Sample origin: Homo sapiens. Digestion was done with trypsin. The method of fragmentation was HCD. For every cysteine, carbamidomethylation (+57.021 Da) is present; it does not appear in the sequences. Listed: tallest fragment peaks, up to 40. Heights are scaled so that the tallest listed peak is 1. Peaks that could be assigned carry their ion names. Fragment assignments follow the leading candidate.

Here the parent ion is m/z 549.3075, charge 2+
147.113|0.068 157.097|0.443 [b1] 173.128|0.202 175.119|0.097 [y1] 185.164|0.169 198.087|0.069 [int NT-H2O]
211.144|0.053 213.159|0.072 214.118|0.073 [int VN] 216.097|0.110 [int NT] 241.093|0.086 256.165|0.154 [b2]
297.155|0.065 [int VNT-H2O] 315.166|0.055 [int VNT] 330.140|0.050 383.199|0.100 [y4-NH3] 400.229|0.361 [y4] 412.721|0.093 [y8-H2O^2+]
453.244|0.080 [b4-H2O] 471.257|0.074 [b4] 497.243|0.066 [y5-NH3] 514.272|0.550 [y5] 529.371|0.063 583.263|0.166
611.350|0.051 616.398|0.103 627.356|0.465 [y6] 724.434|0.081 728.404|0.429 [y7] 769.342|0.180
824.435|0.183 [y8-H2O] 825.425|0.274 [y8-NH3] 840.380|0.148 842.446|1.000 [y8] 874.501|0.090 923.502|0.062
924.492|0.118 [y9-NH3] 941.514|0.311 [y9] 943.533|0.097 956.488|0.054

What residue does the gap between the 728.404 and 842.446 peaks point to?
The two peaks differ by 114.042; this matches asparagine (N), residue mass 114.043.

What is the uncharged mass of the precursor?
The calculation (m/z − 1.00728) × 2 returns 1096.600 Da.

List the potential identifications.
[+43.0058]-LVNTINPGAR
Confidence in the match: confident

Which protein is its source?
Regulator of nonsense transcripts 1 (UPF1, Q92900), residues 930 to 939.

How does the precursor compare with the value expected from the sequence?
Calc. m/z 549.3067, error +1.4 ppm.